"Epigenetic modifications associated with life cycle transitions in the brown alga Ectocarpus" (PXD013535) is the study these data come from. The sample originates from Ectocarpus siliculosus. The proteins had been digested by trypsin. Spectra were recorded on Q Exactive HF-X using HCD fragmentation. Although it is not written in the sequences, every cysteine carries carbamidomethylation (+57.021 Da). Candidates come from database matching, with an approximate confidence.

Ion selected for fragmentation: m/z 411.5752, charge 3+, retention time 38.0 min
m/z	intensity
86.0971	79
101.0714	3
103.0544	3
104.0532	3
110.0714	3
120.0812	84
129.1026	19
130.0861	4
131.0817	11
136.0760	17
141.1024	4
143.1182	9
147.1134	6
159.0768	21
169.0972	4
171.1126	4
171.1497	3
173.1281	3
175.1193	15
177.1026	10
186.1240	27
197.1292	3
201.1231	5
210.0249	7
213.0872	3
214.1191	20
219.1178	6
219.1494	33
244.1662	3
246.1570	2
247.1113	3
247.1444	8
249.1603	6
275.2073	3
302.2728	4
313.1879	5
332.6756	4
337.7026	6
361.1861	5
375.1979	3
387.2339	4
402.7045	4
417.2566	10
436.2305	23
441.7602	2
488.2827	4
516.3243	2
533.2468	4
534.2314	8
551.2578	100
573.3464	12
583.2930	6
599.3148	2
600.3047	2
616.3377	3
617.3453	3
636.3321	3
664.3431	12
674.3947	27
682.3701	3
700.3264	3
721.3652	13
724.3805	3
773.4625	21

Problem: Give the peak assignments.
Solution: 175.12 y1; 417.26 y4; 516.32 y5; 573.35 y6; 674.39 y7; 337.70 y7++; 773.46 y8; 387.23 y8++; 247.14 b2; 361.19 b3; 219.15 a2; 214.12 int GVG; 313.19 int VNV; 120.08 immonium F

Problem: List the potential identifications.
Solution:
- FVNVVTGVGGKR | firm